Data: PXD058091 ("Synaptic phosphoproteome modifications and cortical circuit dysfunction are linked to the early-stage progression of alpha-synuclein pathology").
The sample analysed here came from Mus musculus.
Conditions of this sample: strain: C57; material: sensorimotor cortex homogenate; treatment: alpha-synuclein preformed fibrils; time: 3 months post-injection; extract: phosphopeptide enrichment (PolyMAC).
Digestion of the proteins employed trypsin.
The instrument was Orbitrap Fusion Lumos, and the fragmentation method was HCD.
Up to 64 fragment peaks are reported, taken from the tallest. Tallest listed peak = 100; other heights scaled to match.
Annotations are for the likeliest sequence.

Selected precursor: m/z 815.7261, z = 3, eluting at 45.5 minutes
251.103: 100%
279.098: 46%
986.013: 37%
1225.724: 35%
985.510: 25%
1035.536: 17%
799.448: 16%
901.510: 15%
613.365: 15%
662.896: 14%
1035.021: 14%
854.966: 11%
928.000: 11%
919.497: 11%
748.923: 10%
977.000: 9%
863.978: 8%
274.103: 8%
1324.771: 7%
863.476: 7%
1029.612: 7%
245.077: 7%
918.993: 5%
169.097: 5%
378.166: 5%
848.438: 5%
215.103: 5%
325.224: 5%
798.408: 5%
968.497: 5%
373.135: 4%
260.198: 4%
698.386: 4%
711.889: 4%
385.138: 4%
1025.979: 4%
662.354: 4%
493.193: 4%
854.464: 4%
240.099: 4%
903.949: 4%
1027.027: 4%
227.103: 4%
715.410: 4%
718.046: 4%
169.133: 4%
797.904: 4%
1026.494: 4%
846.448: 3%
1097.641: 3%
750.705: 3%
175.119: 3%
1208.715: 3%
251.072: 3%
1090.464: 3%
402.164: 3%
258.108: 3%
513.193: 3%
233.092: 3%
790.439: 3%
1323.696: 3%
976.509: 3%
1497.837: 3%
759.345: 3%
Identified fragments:
- 260.198: y(2) +LK
- 1323.696: y(11)
- 662.354: y(11)^2+
- 711.889: y(12)^2+ +V
- 848.438: y(15)^2+ +TGD
- 279.098: b(2) +DY
- 378.166: b(3) +V
- 493.193: b(4) +D
- 715.410: y(6)-H3PO4
- 901.510: y(8)-H3PO4
- 1029.612: y(9)-H3PO4
- 1225.724: y(11)-H3PO4
- 613.365: y(11)-H3PO4^2+
- 662.896: y(12)-H3PO4^2+
- 748.923: y(14)-H3PO4^2+
- 799.448: y(15)-H3PO4^2+
- 863.476: y(16)-H3PO4^2+
- 903.949: y(16)-NH3^2+
- 928.000: y(17)-H3PO4^2+
- 985.510: y(18)-H3PO4^2+
- 1025.979: y(18)-NH3^2+
- 251.103: a(2)
- 215.103: internal VD
- 240.099: internal EQ-H2O
- 245.077: internal DE
- 258.108: internal EQ
- 274.103: internal TGD
- 325.224: internal PVK
- 373.135: internal DEQ
- 402.164: internal QTGD
- 863.978: y(16)-H3PO4^2+ iso1
- 986.013: y(18)-H3PO4^2+ iso1
Peptide: DYVDEQTGDVPVKSVS(+79.97)RETLK
Posterior probability: 50%
Other contenders: DYVDEQTGDVPVKSVSRET(+79.97)LK (confidence 40%); DYVDEQTGDVPVKS(+79.97)VSRETLK (confidence 5%)
The doubt is over which residue is modified.
Protein: Syndetin (Vps50, Q8CI71)
Precursor neutral mass: 2444.156 Da